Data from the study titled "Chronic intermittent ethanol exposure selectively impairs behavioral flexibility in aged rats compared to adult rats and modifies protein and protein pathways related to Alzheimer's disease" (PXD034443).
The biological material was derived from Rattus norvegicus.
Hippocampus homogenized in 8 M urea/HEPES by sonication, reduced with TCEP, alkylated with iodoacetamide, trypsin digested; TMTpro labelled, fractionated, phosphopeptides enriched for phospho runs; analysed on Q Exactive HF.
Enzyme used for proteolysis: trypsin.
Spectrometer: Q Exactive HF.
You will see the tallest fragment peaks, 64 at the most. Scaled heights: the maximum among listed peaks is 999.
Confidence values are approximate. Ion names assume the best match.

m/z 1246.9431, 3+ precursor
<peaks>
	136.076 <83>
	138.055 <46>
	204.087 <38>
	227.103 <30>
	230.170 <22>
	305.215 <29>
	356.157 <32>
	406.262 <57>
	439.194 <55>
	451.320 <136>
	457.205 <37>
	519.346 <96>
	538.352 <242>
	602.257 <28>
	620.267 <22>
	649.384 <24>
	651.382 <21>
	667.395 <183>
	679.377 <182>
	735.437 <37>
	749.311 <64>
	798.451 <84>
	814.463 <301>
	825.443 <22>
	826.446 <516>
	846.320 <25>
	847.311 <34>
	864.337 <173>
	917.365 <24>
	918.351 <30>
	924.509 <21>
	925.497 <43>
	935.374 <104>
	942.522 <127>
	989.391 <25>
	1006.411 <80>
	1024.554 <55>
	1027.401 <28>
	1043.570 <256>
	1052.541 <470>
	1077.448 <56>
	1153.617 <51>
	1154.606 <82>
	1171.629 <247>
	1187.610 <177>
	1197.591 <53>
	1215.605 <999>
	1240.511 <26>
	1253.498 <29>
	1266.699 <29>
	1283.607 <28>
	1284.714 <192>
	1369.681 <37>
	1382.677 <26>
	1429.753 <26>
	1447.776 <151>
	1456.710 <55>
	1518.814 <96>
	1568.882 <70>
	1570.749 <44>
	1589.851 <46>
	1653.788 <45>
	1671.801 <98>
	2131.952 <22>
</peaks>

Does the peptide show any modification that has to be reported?
Yes, namely a TMTpro tag on the N-terminus, carbamidomethylation on C3 and a TMTpro tag on K27.

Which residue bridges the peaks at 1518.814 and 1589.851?
Subtraction gives 71.037, which matches the residue mass of alanine (A) (71.037).

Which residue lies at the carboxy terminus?
Lysine (K)

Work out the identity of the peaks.
* 136.076 = Y immonium
* 227.103 = int. PE
* 305.215 = intact tag
* 356.157 = int. PGSN
* 406.262 = b1
* 451.320 = y1
* 457.205 = int. PGSNT
* 519.346 = b2
* 538.352 = y2
* 620.267 = int. PGSNTY
* 649.384 = y3-H2O
* 651.382 = a3
* 667.395 = y3
* 679.377 = b3
* 798.451 = a4
* 814.463 = y4
* 826.446 = b4
* 924.509 = y5-H2O
* 925.497 = y5-NH3
* 942.522 = y5
* 1043.570 = y6
* 1052.541 = b6
* 1153.617 = y7-H2O
* 1154.606 = y7-NH3
* 1171.629 = y7
* 1187.610 = a7
* 1197.591 = b7-H2O
* 1215.605 = b7
* 1266.699 = y8-H2O
* 1284.714 = y8
* 1369.681 = b9
* 1429.753 = y9-H2O
* 1447.776 = y9
* 1456.710 = b10
* 1518.814 = y10
* 1570.749 = b11
* 1589.851 = y11
* 1653.788 = b12-H2O
* 1671.801 = b12
* 2131.952 = b16-H2O

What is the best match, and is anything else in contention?
[TMTpro]-TIC[Carbamidomethyl]FPEYPGSNTYEDAAAYIQTQFESK[TMTpro]
Chance of being right: 0.99

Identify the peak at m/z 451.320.
Identity of m/z 451.320: y1 - the last residue (K), charge 1+.